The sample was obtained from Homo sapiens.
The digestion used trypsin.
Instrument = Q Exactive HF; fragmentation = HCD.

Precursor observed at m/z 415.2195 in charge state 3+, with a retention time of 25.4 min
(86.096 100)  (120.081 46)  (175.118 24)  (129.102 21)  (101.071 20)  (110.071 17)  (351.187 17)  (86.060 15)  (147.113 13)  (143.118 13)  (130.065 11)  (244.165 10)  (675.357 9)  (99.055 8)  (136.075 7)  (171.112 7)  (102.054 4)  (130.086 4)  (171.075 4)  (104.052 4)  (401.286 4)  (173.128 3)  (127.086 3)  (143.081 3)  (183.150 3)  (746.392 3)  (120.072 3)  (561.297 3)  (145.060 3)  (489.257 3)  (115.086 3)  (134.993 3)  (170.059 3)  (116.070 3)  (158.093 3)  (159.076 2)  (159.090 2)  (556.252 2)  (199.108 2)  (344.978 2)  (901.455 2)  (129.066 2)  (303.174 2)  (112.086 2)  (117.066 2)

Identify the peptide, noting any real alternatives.
* RGHFASVWQR | 0.99

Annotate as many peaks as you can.
m/z 120.08: immonium F
m/z 175.12: y(1)
m/z 101.07: immonium Q
m/z 110.07: immonium H
m/z 351.19: b(3)
m/z 675.36: y(5)
m/z 99.06: b(2)-NH3^2
m/z 746.39: y(6)
m/z 489.26: y(3)
m/z 158.09: y(1)-NH3
m/z 159.09: immonium W
m/z 303.17: y(2)
m/z 112.09: immonium R-NH3

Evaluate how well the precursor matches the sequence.
theoretical_mz=415.2196; error=-0.3 ppm.

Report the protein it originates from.
Aspartyl/asparaginyl beta-hydroxylase (ASPH, Q12797), residues 553 to 562.

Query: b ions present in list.
b3.